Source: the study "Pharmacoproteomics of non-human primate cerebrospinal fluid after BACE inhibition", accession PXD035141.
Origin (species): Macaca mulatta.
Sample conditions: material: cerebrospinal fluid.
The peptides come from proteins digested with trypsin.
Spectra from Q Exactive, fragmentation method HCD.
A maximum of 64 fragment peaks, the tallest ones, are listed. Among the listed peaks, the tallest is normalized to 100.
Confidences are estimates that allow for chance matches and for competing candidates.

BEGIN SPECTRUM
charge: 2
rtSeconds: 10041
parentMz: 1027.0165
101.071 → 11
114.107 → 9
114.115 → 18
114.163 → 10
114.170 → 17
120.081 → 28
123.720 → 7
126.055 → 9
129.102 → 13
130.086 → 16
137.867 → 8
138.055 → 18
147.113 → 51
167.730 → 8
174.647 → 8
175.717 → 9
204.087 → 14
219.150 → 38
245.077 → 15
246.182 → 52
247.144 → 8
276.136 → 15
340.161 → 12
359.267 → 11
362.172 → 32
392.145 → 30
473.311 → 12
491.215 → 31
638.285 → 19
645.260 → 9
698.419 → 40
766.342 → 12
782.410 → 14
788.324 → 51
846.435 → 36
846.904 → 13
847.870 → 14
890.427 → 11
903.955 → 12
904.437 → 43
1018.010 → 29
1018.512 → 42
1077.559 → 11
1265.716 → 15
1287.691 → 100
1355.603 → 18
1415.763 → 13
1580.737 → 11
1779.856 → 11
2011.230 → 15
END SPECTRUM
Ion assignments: immonium Q at 101.071 | immonium F at 120.081 | y1-H2O at 129.102 | y1-NH3 at 130.086 | y1 at 147.113 | a2 at 219.150 | internal DE at 245.077 | y2 at 246.182 | b2 at 247.144 | internal FQ at 276.136 | internal PQN at 340.161 | y3 at 359.267 | b3 at 362.172 | internal FDE at 392.145 | y4 at 473.311 | b4 at 491.215 | b5 at 638.285 | y6 at 698.419 | b6 at 766.342 | y14²⁺ at 846.435 | y15²⁺ at 903.955 | precursor-H2O²⁺ at 1018.010 | precursor-NH3²⁺ at 1018.512 | y9 at 1077.559 | y11 at 1287.691 | b11 at 1355.603 | y12 at 1415.763 | b13 at 1580.737
Candidate: VFDEFQPLVEEPQNLVK, carrying a sodium ion in place of a proton (+21.982 Da) at an undetermined site
Confidence: 90%
Measured neutral mass: 2052.018 Da